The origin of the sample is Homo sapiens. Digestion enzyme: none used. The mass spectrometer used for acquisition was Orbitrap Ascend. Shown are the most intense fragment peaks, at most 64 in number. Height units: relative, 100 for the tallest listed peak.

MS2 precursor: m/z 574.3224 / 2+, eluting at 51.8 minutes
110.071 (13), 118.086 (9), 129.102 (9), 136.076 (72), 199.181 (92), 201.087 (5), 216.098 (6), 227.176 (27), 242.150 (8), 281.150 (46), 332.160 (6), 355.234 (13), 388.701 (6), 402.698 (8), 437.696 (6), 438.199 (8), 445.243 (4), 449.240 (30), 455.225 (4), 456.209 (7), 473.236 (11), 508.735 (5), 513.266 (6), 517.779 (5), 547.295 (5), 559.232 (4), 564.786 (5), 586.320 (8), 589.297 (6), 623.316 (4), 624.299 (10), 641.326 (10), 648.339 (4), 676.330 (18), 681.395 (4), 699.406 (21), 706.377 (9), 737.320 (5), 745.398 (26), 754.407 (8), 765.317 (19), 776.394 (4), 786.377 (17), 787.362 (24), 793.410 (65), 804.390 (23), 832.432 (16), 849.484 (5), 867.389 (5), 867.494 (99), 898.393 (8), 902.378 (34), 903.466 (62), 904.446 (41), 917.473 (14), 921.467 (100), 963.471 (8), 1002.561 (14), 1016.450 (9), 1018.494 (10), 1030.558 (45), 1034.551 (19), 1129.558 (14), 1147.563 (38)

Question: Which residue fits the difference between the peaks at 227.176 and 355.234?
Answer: The gap is 128.058, which matches glutamine (Q), residue mass 128.059.

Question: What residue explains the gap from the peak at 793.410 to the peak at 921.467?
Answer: The step is 128.057; glutamine (Q) has residue mass 128.059 and matches it.

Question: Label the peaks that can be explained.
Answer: y1 118.086 | imm Y 136.076 | a2 199.181 | internal-QS 216.098 | b2 227.176 | internal-LQ 242.150 | y2 281.150 | internal-PAY 332.160 | b3 355.234 | y4 449.240 | internal-QSKE 473.236 | y9++ 517.779 | b6-H2O 681.395 | b6 699.406 | y6 706.377 | y7 793.410 | b8-H2O 849.484 | b8 867.494 | y8-H2O 903.466 | y8-NH3 904.446 | y8 921.467 | a9 1002.561 | b9 1030.558 | y9 1034.551

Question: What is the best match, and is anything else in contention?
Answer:
* ILQSKEPAYV, probability 99%

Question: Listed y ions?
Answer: y1, y2, y4, y6, y7, y8 and y9.